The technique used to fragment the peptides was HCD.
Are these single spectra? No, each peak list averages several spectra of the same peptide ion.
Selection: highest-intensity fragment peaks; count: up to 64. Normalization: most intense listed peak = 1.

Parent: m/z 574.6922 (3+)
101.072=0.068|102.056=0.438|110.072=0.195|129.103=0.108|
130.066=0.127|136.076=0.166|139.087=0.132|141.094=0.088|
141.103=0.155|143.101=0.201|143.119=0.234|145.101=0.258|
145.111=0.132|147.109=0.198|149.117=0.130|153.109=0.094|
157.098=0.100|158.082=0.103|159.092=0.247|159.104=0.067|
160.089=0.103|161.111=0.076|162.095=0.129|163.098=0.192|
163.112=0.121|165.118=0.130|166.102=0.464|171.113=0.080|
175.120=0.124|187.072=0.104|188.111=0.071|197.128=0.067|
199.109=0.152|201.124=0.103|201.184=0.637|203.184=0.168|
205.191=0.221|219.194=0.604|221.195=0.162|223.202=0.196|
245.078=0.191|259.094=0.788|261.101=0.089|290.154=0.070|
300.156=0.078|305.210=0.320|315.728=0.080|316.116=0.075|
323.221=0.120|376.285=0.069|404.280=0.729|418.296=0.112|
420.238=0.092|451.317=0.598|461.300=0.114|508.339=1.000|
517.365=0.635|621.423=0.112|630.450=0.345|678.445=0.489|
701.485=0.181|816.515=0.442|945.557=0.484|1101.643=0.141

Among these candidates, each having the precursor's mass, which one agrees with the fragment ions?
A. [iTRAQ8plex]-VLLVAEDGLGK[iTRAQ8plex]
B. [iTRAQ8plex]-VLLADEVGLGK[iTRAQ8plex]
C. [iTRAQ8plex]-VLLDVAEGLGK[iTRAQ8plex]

The peptide is [iTRAQ8plex]-VLLADEVGLGK[iTRAQ8plex] (B).

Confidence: 99%
Fragment matches: 102.056 imm. E, 300.156 int. LAD, 305.210 whole tag, 316.116 int. ADE, 376.285 a1, 404.280 b1, 451.317 y1, 508.339 y2, 517.365 b2, 621.423 y3, 630.450 b3, 678.445 y4, 701.485 b4, 816.515 b5, 945.557 b6, 1101.643 b8